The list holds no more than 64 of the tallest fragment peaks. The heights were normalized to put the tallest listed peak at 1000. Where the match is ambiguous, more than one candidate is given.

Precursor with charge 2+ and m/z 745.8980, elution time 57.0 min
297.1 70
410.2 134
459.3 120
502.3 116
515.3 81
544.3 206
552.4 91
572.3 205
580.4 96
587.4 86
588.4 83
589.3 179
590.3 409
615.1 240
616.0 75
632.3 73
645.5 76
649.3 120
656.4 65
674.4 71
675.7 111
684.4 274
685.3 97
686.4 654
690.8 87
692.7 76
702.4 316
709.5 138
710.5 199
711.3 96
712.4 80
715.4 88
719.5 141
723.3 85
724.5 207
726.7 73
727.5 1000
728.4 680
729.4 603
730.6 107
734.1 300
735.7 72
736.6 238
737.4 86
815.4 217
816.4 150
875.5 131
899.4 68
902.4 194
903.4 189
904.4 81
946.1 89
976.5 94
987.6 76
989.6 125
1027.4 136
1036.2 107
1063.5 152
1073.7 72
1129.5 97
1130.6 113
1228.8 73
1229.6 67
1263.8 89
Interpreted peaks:
552.4 → y4+
649.3 → y5+
875.5 → y7+
976.5 → y8+
1063.5 → y9+
1263.8 → y11+
515.3 → b5+
297.1 → b3-H2O+
410.2 → b4-H2O+
727.5 → b7-H2O+
Candidates, best first:
* (cam)-AVSISTEPPTYLR 70%
Neutral mass: 1489.781 Da

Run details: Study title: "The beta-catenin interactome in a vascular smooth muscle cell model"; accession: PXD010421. Taxon: Rattus norvegicus. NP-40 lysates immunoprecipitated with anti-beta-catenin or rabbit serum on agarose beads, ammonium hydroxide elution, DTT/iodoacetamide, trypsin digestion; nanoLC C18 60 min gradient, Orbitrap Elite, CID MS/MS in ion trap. Experimental condition: strain: A10 (ATCC CRL-1476); material: aortic vascular smooth muscle cells; medium: high glucose DMEM with 10% fetal bovine serum; treatment: rabbit serum control pull-down; extract: immunoprecipitate eluate. Proteins were proteolysed with trypsin. Fragmentation was carried out by CID, with LTQ Orbitrap Elite as the instrument. Fragment tolerance: 0.5 m/z.